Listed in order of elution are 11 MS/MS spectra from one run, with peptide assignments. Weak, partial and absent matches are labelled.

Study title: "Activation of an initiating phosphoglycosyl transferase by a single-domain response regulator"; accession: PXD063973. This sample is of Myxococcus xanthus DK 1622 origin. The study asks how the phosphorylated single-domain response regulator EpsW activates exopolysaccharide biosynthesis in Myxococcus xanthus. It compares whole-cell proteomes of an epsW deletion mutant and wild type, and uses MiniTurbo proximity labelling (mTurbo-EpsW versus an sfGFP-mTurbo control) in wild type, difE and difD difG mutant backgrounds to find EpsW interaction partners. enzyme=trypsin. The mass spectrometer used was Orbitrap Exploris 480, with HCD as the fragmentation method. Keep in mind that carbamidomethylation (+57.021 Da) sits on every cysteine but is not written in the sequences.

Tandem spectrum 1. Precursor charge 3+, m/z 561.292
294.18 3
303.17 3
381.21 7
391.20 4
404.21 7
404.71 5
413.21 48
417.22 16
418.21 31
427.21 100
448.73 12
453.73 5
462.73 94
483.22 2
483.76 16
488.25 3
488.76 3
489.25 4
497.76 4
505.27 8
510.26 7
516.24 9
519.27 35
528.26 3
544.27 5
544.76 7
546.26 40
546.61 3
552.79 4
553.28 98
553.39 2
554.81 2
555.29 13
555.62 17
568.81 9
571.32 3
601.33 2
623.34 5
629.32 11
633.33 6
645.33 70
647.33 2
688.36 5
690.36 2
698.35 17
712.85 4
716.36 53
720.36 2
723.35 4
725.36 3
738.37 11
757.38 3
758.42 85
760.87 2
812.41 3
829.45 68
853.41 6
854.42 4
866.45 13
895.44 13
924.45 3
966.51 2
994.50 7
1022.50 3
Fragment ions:
- y2 +QR, 303.17
- y3 +N, 417.22
- y4 +E, 546.26
- y5 +V, 645.33
- y6 +L, 758.42
- y7 +A, 829.45
- y8 +H, 966.51
- y8^2, 483.76
- b4, 516.24
- b5 +L, 629.32
- b6 +S, 716.36
- b7 +H, 853.41
- b7^2, 427.21
- b8 +A, 924.45
- b8^2, 462.73
- b9^2 +L, 519.27
- b10^2 +V, 568.81
- b11^2 +E, 633.33
- b6-H2O, 698.35
- b7-H2O^2, 418.21
- b8-H2O^2, 453.73
- b9-H2O^2, 510.26
- a4, 488.25
- a5, 601.33
- p-H2O^3, 555.29
- p-NH3^3, 555.62
Ranked matches:
  TREELSHALVENQR (prob. 99%)
Neutral mass: 1680.854 Da

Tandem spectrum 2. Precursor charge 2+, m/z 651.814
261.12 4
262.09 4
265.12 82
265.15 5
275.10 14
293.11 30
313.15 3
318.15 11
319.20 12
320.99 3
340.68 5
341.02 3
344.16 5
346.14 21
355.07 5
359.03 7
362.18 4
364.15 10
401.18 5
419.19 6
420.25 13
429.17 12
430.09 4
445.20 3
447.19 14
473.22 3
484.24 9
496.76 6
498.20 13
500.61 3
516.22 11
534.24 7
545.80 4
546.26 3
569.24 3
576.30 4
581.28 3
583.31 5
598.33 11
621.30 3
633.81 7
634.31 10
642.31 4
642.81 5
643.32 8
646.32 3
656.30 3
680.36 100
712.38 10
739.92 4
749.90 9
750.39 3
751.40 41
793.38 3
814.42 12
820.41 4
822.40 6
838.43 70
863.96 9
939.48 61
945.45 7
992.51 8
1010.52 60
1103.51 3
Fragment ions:
- y3 +TAK, 319.20
- y4 +T, 420.25
- y5 +Y, 583.31
- y6 +P, 680.36
- y6^2, 340.68
- y7 +A, 751.40
- y8 +S, 838.43
- y9 +T, 939.48
- y10 +A, 1010.52
- b2 +EY, 293.11
- b3 +A, 364.15
- y10-H2O, 992.51
- y10-H2O^2, 496.76
- b2-H2O, 275.10
- b3-H2O, 346.14
- b4-H2O, 447.19
- a2, 265.12
- p-H2O^2, 642.81
- int(PY), 261.12
- int(SAPY), 419.19
Ranked matches:
  EYATSAPYTTAK (prob. 99%)
Neutral mass: 1301.613 Da

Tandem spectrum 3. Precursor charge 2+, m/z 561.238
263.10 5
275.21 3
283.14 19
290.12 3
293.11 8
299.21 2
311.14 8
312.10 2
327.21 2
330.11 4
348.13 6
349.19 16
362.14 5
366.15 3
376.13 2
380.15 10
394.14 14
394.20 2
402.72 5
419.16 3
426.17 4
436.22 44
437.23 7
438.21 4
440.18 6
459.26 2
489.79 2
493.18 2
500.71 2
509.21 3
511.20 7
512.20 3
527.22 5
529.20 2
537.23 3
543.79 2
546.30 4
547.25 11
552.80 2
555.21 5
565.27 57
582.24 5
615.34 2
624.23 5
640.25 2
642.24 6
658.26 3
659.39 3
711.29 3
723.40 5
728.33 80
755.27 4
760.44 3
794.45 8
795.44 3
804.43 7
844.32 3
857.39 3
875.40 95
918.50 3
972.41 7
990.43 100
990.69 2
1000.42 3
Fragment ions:
- y3 +MAK, 349.19
- y4 +S, 436.22
- y5 +E, 565.27
- y6 +Y, 728.33
- y7 +F, 875.40
- y7^2, 438.21
- y8 +D, 990.43
- b3 +MDF, 394.14
- y5-H2O, 547.25
- y7-H2O, 857.39
- y8-H2O, 972.41
- b3-H2O, 376.13
- b6-H2O, 755.27
- a3, 366.15
- int(DF), 263.10
- int(FY-CO), 283.14
- int(SMA), 290.12
- int(YE), 293.11
- int(FY), 311.14
- int(YES-H2O), 362.14
- int(YES), 380.15
- int(ESMA), 419.16
- int(DFY), 426.17
- int(FYE), 440.18
- int(FYES), 527.22
- int(DFYE), 555.21
Ranked matches:
  MDFYESMAK (prob. 99%)
Neutral mass: 1120.461 Da
Looks chimeric with: GFGTTLGNSLR, 2+, precursor 561.80. Ions: y5 546.30, y6 659.39, y7 760.44, y9 918.50

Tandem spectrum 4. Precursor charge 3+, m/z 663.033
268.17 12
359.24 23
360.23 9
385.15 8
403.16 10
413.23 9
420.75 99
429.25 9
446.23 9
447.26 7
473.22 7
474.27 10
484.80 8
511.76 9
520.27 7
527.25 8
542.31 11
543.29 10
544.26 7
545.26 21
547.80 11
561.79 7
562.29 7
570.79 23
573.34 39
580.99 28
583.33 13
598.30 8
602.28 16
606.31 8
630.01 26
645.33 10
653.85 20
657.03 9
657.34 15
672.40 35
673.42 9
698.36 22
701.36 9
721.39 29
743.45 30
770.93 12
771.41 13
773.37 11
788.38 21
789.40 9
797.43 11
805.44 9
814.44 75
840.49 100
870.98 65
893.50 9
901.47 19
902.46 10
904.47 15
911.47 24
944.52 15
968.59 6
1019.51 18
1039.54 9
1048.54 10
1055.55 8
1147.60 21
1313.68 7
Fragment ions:
- y3 +LAR, 359.24
- y4 +D, 474.27
- y5 +V, 573.34
- y6 +V, 672.40
- y7 +A, 743.45
- y8 +P, 840.49
- y8^2, 420.75
- y9 +K, 968.59
- y9^2, 484.80
- y10^2 +D, 542.31
- y12 +DD, 1313.68
- y12^2, 657.34
- y13^2 +K, 721.39
- y14^2 +V, 770.93
- y15^2 +S, 814.44
- y15^3, 543.29
- y16^2 +I, 870.98
- y16^3, 580.99
- y17^2 +F, 944.52
- y17^3, 630.01
- b3 +VFI, 360.23
- b4 +S, 447.26
- b8, 904.47
- b9 +D, 1019.51
- b10 +K, 1147.60
- y15-H2O^2, 805.44
- b4-H2O, 429.25
- p-H2O^3, 657.03
- int(PAV), 268.17
Ranked matches:
  VFISVKDDDKPAVVDLAR (prob. 99%)
Neutral mass: 1986.077 Da

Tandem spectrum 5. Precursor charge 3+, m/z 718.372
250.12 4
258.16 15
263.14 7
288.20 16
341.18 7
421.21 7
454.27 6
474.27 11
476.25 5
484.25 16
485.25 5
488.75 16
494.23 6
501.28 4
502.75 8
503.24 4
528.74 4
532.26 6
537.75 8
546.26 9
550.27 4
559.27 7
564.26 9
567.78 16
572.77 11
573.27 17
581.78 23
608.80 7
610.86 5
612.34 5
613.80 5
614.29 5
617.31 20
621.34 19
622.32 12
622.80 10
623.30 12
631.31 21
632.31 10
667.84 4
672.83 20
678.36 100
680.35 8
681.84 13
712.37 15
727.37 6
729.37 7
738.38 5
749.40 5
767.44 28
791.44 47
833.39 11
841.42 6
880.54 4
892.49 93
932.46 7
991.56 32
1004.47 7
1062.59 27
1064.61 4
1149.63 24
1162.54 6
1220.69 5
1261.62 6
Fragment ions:
- y2 +IR, 288.20
- y4 +GE, 474.27
- y5 +F, 621.34
- y6 +G, 678.36
- y7 +I, 791.44
- y8 +T, 892.49
- y9 +V, 991.56
- y10 +A, 1062.59
- y11 +S, 1149.63
- b2 +RT, 258.16
- b4 +PE, 484.25
- b5 +K, 612.34
- b6 +D, 727.37
- b7 +N, 841.42
- b7^2, 421.21
- b8 +Y, 1004.47
- b8^2, 502.75
- b9^2 +S, 546.26
- b10 +A, 1162.54
- b10^2, 581.78
- b11 +V, 1261.62
- b11^2, 631.31
- b12^2 +T, 681.84
- b13^2 +I, 738.38
- b8-NH3^2, 494.23
- b9-NH3^2, 537.75
- b10-H2O^2, 572.77
- b10-NH3^2, 573.27
- b11-NH3^2, 622.80
- b12-H2O^2, 672.83
- b13-H2O^2, 729.37
- p-H2O^3, 712.37
Ranked matches:
  RTPEKDNYSAVTIGFGEIR (prob. 99%)
Neutral mass: 2152.094 Da

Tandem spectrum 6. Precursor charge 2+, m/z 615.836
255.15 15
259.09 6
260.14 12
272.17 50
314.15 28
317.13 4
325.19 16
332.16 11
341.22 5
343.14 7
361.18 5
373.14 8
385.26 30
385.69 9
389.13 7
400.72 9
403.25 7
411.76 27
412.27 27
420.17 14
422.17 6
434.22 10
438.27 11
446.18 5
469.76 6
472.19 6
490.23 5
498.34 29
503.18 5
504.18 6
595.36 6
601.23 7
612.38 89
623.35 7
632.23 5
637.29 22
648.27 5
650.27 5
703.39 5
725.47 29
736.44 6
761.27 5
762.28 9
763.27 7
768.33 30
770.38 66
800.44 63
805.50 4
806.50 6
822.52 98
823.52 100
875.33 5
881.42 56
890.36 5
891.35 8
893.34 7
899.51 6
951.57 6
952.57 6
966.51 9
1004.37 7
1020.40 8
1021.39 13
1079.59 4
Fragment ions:
- y6, 703.39
- y7 +P, 800.44
- y7^2, 400.72
- y8 +V, 899.51
- b3 +MTV, 332.16
- b3-H2O, 314.15
Ranked matches:
  MTVVPFGPVQR (prob. 90%)
Neutral mass: 1229.657 Da
Looks chimeric with: MKCPMNEEPLNLIPR, 3+, precursor 614.64. Ions: b2 260.14, y2 272.17, y3 385.26, b3 420.17, y4 498.34, y5 612.38, b5 648.27, y6 725.47, y7 822.52, y8 951.57, b8 1020.40

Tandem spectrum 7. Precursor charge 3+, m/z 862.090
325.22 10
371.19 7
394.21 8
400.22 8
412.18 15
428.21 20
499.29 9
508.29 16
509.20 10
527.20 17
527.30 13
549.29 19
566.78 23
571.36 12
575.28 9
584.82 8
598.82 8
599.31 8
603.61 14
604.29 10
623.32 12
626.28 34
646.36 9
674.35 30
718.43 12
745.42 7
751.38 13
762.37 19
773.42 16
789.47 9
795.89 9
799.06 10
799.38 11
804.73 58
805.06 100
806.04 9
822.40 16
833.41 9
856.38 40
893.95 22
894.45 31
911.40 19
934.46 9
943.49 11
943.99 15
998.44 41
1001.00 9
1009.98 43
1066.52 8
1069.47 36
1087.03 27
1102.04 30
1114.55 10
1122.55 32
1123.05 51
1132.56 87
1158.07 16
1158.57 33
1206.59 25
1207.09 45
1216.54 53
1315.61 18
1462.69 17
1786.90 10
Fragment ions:
- y4, 508.29
- y5 +D, 623.32
- y6 +Q, 751.38
- y7 +C, 911.40
- y8 +S, 998.44
- y9 +A, 1069.47
- y10 +F, 1216.54
- y11 +V, 1315.61
- y12 +F, 1462.69
- y13^2 +K, 795.89
- y15 +PV, 1786.90
- y15^2, 893.95
- y16^2 +V, 943.49
- y17^2 +D, 1001.00
- y19^2 +GD, 1087.03
- y20^2 +A, 1122.55
- y21^2 +A, 1158.07
- y22^2 +P, 1206.59
- y22^3, 804.73
- b5-H2O, 394.21
- int(PVK), 325.22
- int(PVKFV), 571.36
- int(PVKFVF), 718.43
- y22^3 13C, 805.06
- y15^2 13C, 894.45
- y16^2 13C, 943.99
- y20^2 13C, 1123.05
- y21^2 13C, 1158.57
- y22^2 13C, 1207.09
Ranked matches:
  TAPAAGDDVPVKFVFASCQDYIGR (prob. 99%)
Neutral mass: 2583.248 Da
Looks chimeric with: YDDAKGGDQYVRDDLPPLIAIPTTAGTGSEVGR, 4+, precursor 862.68. Ions: y8 762.37, y9 833.41, y10 934.46, y12 1132.56

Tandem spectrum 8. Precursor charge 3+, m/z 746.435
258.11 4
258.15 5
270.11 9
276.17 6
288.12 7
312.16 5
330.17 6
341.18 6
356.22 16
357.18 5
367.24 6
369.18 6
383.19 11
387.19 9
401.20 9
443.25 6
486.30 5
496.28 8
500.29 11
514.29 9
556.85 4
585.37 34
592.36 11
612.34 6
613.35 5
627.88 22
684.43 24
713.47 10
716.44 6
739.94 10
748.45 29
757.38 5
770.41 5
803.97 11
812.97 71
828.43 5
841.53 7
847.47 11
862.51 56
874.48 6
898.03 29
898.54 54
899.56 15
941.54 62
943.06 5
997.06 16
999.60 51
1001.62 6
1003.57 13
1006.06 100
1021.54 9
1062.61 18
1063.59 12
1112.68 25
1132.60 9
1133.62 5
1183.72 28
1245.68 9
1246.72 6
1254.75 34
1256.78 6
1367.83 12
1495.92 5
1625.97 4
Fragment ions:
- y2 +TR, 276.17
- y5 +PIV, 585.37
- y6 +K, 713.47
- y7 +Q, 841.53
- y9 +TG, 999.60
- y10 +I, 1112.68
- y10^2, 556.85
- y11 +A, 1183.72
- y11^2, 592.36
- y12 +A, 1254.75
- y12^2, 627.88
- y13 +L, 1367.83
- y13^2, 684.43
- y14^2 +Q, 748.45
- y15^2 +E, 812.97
- y16^2 +V, 862.51
- y17^2 +A, 898.03
- y18^2 +S, 941.54
- y19^2 +E, 1006.06
- y20^2 +L, 1062.61
- b3 +ILE, 356.22
- b4 +S, 443.25
- b5 +A, 514.29
- b6 +V, 613.35
- y14-NH3^2, 739.94
- y15-H2O^2, 803.97
- y19-H2O^2, 997.06
- b5-H2O, 496.28
- int(EQ), 258.11
- int(SAV), 258.15
- int(ESA-H2O), 270.11
- int(ESA), 288.12
- int(LES-H2O), 312.16
- int(LES), 330.17
- int(VEQ), 357.18
- int(ESAV), 387.19
- int(LESA), 401.20
- y17^2 13C, 898.54
Ranked matches:
  ILESAVEQLAAITGQKPIVTR (prob. 99%)
Neutral mass: 2236.283 Da

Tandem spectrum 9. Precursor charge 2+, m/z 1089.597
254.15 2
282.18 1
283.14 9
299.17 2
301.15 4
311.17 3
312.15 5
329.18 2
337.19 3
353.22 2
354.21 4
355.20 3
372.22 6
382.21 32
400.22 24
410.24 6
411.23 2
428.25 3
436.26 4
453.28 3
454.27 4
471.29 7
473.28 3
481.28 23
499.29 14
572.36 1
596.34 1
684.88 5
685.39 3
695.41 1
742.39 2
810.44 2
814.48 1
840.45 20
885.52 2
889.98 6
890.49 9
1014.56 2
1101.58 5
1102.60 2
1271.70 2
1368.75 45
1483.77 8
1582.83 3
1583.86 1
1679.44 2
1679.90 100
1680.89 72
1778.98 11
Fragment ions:
- y4, 473.28
- y5 +V, 572.36
- y7 +EL, 814.48
- y8 +A, 885.52
- y9 +E, 1014.56
- y10 +S, 1101.58
- y12 +GL, 1271.70
- y13 +P, 1368.75
- y13^2, 684.88
- y14 +D, 1483.77
- y14^2, 742.39
- y15 +V, 1582.83
- y16 +P, 1679.90
- y16^2, 840.45
- y17 +V, 1778.98
- y17^2, 889.98
- b4, 301.15
- b5 +V, 400.22
- b6 +V, 499.29
- b7 +P, 596.34
- b8 +V, 695.41
- b9 +D, 810.44
- b4-H2O, 283.14
- b5-H2O, 382.21
- b6-H2O, 481.28
- a5, 372.22
- a6, 471.29
- int(NIA), 299.17
- int(PVD), 312.15
- int(GATV), 329.18
- int(PGLS), 355.20
- int(VPVD), 411.23
- y17^2 13C, 890.49
Ranked matches:
  AGATVVPVDPGLSEAELVNIAR (prob. 99%)
Neutral mass: 2177.179 Da

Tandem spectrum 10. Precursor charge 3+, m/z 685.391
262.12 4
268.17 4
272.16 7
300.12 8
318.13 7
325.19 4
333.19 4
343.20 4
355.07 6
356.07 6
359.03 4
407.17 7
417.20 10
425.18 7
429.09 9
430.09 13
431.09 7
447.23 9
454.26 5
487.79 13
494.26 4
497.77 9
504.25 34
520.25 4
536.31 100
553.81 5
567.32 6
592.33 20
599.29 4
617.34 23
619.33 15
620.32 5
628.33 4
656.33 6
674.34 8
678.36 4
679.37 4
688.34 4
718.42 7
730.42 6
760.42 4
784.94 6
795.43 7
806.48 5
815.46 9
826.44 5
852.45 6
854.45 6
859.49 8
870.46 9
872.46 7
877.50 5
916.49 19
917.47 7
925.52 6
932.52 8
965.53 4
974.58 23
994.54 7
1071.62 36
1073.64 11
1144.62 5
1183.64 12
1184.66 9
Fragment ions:
- y7, 806.48
- y9 +PA, 974.58
- y9^2, 487.79
- y10 +P, 1071.62
- y10^2, 536.31
- b3 +STE, 318.13
- b4 +V, 417.20
- b7 +LGS, 674.34
- b9 +PV, 870.46
- b3-H2O, 300.12
- b7-H2O, 656.33
- b9-H2O, 852.45
- b10-H2O, 965.53
- int(PALAT), 454.26
Ranked matches:
  STEVLGSPVIPPALATFQVK (prob. 90%)
Neutral mass: 2053.151 Da
Looks chimeric with: TVAAMDVLAPGIGEIIGGSQR, 3+, precursor 685.70. Ions: b3 272.16, b4 343.20, y4 447.23, y5 504.25, y6 617.34, b7 688.34, b9 872.46, y9 916.49, y12 1183.64

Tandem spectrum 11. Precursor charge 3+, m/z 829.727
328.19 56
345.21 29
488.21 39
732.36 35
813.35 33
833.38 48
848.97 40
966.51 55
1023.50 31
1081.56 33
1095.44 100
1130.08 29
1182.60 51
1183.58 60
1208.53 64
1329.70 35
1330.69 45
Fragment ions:
- y7, 833.38
- y9 +DM(+15.99), 1095.44
- y10 +L, 1208.53
- b9, 966.51
Ranked matches:
  FSSLSPYALAEILDM(+15.99)SDAQQER (prob. 60%)
Neutral mass: 2486.159 Da